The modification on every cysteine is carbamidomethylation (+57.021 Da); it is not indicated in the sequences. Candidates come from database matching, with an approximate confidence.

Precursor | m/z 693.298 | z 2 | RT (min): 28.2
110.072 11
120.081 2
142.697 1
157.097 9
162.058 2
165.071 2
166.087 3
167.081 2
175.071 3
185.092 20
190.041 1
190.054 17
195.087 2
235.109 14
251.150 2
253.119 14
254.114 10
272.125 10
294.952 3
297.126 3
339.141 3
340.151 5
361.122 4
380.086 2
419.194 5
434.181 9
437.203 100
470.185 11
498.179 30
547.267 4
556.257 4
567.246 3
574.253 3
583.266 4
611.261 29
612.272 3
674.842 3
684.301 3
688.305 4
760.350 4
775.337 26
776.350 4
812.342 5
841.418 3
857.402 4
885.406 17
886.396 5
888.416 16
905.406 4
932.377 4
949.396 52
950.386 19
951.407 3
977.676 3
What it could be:
  (ac)-M(ox)NGHISNHPSSF: 0.99
Formula: C58H84N18O20S
Theoretical neutral mass: 1384.5830 Da
Bond coverage: 10 of 11
From protein: Epidermal growth factor receptor kinase substrate 8 (EPS8, Q12929)
Location: 1-12
Observed mass: 1384.581 Da
Residues whose order the peaks leave open: N2-G3
Identified fragments: 110.072 immonium H, 120.081 immonium F, 157.097 int(PS-28), 162.058 a(1), 166.087 y(1), 167.081 int(PS-18), 175.071 int(SS), 185.092 int(PS), 190.054 b(1), 195.087 int(GH), 235.109 y(2)-18, 251.150 int(HI), 253.119 y(2), 254.114 int(PSS-18), 272.125 int(PSS), 339.141 int(SNH), 340.151 y(3), 361.122 b(3), 419.194 y(4)-18, 434.181 b(4)-64, 437.203 y(4), 470.185 a(4), 498.179 b(4), 556.257 y(5)-18, 567.246 b(10)^2, 583.266 a(5), 611.261 b(5), 684.301 prec-18^2, 688.305 y(6), 775.337 y(7), 812.342 b(7), 888.416 y(8), 932.377 b(8)-17, 949.396 b(8)

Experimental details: This one is from Homo sapiens. Fragmentation type: HCD.